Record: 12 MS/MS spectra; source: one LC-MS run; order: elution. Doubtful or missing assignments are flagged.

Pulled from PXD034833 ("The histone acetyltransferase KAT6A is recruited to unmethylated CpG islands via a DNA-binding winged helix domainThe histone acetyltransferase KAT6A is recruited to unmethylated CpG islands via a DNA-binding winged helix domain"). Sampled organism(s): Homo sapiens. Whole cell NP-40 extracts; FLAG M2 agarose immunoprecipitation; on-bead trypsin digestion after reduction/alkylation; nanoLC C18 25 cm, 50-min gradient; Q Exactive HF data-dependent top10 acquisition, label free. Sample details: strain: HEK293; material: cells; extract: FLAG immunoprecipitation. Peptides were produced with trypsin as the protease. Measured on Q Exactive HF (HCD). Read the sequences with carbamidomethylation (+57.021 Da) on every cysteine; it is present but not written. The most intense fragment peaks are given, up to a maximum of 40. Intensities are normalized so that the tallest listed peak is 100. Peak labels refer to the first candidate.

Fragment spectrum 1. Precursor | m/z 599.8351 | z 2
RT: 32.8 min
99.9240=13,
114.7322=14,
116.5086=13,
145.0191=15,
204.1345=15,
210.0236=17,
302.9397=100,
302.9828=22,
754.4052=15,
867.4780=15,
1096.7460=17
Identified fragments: 204.1345 [y2+ +GK], 754.4052 [b7+], 867.4780 [b8+ +L]
Hits: {"RANINANLQGK": 0.90}

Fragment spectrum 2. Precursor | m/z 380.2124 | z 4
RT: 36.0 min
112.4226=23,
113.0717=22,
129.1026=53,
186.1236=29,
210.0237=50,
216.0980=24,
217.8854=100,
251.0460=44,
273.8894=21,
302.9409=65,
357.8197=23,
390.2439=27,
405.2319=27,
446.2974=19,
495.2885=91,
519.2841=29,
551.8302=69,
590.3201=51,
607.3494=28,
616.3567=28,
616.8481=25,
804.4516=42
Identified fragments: 390.2439 [y3+ +KSR], 519.2841 [y4+ +E], 590.3201 [y5+ +A], 804.4516 [y7+ +TL], 495.2885 [y9++ +GK], 551.8302 [y10++ +I], 616.3567 [y11++ +E], 607.3494 [y11-H2O++], 186.1236 [GK internal], 216.0980 [GGT internal]
Hits: {"AGGTEIGKTLAEKSR": 0.99}

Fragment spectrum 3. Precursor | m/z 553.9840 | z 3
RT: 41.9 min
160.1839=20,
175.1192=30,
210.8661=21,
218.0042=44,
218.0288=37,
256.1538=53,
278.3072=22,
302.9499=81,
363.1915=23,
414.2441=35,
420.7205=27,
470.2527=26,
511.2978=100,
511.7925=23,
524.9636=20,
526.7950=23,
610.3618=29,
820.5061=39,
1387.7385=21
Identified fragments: 175.1192 [y1+ +R], 414.2441 [y4+ +PAA], 511.2978 [y5+ +P], 256.1538 [y5++], 610.3618 [y6+ +V], 820.5061 [y8+ +PL], 420.7205 [b7++], 363.1915 [b6-H2O++]
Hits: {"MRKETPPPLVPPAAR": 0.90}

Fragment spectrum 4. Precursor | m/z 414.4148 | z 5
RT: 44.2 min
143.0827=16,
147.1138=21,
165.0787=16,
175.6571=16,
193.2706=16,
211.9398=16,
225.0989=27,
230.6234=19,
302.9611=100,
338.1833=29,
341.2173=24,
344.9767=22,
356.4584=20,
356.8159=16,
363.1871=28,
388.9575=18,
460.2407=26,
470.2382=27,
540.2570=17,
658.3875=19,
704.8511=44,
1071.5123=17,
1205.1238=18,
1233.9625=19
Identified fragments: 147.1138 [y1+ +K], 363.1871 [y3+ +SE], 460.2407 [y4+ +P], 230.6234 [y4++], 225.0989 [b2+ +SH], 338.1833 [b3+ +I], 704.8511 [b12++], 470.2382 [b12+++]
Hits: {"SHILEQHPHTLDLSPSEK": 0.90}

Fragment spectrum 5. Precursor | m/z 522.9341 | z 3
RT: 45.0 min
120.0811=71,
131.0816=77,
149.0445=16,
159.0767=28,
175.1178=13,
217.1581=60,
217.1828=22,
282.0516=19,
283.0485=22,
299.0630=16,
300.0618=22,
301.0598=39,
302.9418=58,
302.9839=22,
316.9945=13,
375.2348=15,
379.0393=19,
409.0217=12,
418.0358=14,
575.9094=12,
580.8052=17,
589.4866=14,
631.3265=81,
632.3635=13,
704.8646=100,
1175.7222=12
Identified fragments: 175.1178 [y1+ +R], 375.2348 [y3+ +VT], 632.3635 [y6+ +SGL], 580.8052 [y11++], 631.3265 [y12++ +T], 704.8646 [y13++ +F], 159.0767 [b2+ +SA], 131.0816 [a2+], 120.0811 [imm F]
Hits: {"SAFTERDAGSGLVTR": 0.90}

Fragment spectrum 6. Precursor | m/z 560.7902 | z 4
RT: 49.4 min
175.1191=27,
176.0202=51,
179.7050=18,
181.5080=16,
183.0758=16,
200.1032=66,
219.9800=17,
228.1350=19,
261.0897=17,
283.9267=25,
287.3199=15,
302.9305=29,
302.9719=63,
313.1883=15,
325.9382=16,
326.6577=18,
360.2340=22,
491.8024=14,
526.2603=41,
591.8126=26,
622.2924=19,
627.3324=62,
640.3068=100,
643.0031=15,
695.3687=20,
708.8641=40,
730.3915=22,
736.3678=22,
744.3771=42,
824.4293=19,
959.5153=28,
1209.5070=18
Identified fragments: 175.1191 [y1+ +R], 526.2603 [y4+ +SYT], 640.3068 [y5+ +N], 824.4293 [y7+ +AI], 591.8126 [b10++], 627.3324 [b11++ +A], 708.8641 [b12++ +Y], 744.3771 [b13++ +A], 622.2924 [y5-H2O+], 736.3678 [y6-NH3+], 228.1350 [LN internal]
Hits: {"KLNIARNEQDAYAINSYTR": 0.90}

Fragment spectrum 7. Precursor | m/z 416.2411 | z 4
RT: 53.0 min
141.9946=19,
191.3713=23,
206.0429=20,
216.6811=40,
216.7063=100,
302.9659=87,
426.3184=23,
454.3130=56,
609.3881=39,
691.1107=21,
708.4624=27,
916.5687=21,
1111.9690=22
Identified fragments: 609.3881 [y5+], 708.4624 [y6+ +V], 454.3130 [b4+], 426.3184 [a4+]
Hits: {"ARLLVGNDDVHIIAR": 0.60}

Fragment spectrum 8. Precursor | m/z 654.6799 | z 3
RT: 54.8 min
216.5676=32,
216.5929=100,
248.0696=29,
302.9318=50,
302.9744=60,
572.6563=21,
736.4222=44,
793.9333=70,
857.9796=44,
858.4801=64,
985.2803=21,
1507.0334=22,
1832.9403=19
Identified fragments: 736.4222 [y12++], 793.9333 [y13++ +D], 857.9796 [y14++ +K], 248.0696 [b2+ +SC], 858.4801 [y14++ isotope]
Hits: {"SCKDETFLLQAPLQRR": 0.60}

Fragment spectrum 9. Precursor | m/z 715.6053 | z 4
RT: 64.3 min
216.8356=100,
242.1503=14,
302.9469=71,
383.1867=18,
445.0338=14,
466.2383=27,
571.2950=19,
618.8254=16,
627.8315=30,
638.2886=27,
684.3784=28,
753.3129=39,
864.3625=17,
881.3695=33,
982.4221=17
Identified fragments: 466.2383 [y4+], 638.2886 [y6+ +GD], 753.3129 [y7+ +D], 881.3695 [y8+ +Q], 982.4221 [y9+ +T], 571.2950 [b10++], 627.8315 [b11++ +L], 684.3784 [b12++ +L], 618.8254 [b11-H2O++]
Hits: {"EKEVVVRADDLLPLGDQTQDGDFGSR": 0.90}

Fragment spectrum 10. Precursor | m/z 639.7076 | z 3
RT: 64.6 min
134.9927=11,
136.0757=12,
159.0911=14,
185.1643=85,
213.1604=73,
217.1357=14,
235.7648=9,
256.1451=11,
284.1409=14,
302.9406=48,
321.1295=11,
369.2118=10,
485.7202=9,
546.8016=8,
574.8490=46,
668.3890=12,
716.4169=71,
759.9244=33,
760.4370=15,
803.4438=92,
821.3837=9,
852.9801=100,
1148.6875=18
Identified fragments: 1148.6875 [y11+], 574.8490 [y11++], 716.4169 [y13++ +PW], 759.9244 [y14++ +S], 803.4438 [y15++ +S], 852.9801 [y16++ +V], 213.1604 [b2+ +VI], 185.1643 [a2+], 256.1451 [PW-CO internal], 284.1409 [PW internal], 159.0911 [imm W]
Hits: {"VIVSSPWPAVVVASPRPR": 0.90}

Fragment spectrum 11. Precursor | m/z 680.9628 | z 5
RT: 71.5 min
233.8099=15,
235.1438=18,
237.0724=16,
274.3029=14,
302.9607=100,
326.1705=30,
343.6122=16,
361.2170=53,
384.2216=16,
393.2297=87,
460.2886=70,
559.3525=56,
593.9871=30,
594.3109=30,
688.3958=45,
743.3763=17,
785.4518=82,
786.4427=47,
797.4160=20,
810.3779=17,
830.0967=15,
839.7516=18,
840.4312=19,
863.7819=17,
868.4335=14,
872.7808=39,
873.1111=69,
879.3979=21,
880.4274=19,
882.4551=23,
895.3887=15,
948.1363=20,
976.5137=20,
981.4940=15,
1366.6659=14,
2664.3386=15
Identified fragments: 361.2170 [y3+ +VSR], 460.2886 [y4+ +V], 559.3525 [y5+ +V], 688.3958 [y6+ +E], 785.4518 [y7+ +P], 393.2297 [y7++], 879.3979 [b8+], 1366.6659 [b12+], 839.7516 [b21+++], 872.7808 [b22+++ +V], 948.1363 [b24+++ +PE], 384.2216 [y7-H2O++], 743.3763 [b13-H2O++], 326.1705 [PEV internal], 873.1111 [b22+++ isotope]
Hits: {"[+42.0106]-AQGSHQIDFQVLHDLRQKFPEVPEVVVSR": 0.90}

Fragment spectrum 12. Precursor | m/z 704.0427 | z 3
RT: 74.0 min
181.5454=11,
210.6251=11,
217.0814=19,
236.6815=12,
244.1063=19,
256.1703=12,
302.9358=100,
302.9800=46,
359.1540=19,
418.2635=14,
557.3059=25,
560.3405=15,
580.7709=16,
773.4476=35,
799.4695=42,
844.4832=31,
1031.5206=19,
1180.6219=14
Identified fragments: 418.2635 [y4+], 560.3405 [y6+ +AA], 773.4476 [y9+ +GGV], 844.4832 [y10+ +A], 217.0814 [b2+ +TD], 359.1540 [b4+ +AA]
Hits: {"TDAAVSFAKDFLAGGVAAAISK": 0.90}